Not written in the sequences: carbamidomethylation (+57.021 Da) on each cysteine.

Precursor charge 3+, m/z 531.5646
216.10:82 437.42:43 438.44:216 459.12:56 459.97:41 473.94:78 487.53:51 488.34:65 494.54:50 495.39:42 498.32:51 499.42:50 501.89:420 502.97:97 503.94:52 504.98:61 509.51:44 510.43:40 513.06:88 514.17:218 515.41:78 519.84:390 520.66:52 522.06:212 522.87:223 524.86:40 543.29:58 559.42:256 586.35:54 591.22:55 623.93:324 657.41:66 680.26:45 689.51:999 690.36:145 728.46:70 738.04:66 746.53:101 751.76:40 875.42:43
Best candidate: TNMEDMRENTHSK (prob. 99%)
Mods: none
Chemical formula: C61H101N21O25S2
Theoretical neutral mass: 1591.6719 Da
Precursor mass error: +0.1 ppm
Matched intensity: 45%
Bonds covered: 6 of 12
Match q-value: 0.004
Order not fixed by the main ion series: M6-E8, N9-K13
Fragment annotation: [(586.35, "y5"), (501.89, "y8^2+"), (559.42, "y9^2+"), (623.93, "y10^2+"), (689.51, "y11^2+"), (746.53, "y12^2+"), (216.10, "b2"), (591.22, "b5"), (459.12, "b4-17")]

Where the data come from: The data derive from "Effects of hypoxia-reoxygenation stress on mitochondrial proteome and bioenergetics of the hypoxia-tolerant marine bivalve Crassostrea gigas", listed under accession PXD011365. Biological source: Magallana gigas. Recorded for this sample: material: gill mitochondria; extract: phosphoprotein-enriched mitochondrial proteins. For digestion, trypsin was used. Expect fragment mass errors of up to 0.5 m/z.